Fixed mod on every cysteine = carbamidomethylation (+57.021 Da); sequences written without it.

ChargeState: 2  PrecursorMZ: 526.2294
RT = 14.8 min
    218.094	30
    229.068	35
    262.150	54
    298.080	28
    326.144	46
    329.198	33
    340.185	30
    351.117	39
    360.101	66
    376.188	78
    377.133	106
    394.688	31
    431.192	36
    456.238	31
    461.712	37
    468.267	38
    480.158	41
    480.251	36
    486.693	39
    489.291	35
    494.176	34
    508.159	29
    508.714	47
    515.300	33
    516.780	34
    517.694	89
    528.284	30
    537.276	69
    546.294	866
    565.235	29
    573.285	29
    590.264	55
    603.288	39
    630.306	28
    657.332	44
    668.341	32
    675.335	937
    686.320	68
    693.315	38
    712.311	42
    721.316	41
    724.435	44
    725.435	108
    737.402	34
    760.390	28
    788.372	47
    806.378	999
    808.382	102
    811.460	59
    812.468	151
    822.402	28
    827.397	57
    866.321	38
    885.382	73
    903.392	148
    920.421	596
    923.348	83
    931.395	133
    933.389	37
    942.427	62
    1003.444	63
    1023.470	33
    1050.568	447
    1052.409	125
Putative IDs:
#1 MNMEGLNSR (confidence 0.99)
PTMs: none | Theoretical neutral mass: 1050.4586 Da | Precursor error: -13.7 ppm | Matched intensity: 59% | Backbone bonds with an ion: 6 of 8 | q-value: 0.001 | Neutral mass: 1050.444 Da | Termini: one end was not made by the enzyme | Stretches of unproven order: G5-L6, S8-R9
Ion assignments: {"y2": 262.150, "y3": 376.188, "y5": 546.294, "y6": 675.335, "y7": 806.378, "y8": 920.421, "b3": 377.133, "y5-H2O": 528.284, "y6-H2O": 657.332, "y7-H2O": 788.372, "y7-H2O²⁺": 394.688, "y8-NH3": 903.392, "b2-NH3": 229.068, "b3-NH3": 360.101, "a2": 218.094, "int(MEGL)": 431.192}

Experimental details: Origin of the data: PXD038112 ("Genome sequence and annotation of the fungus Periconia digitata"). Origin (species): Periconia digitata. The sample: strain: Y3 (CNCM I-4278); material: mycelium. Digestion: trypsin. Instrument: timsTOF Pro.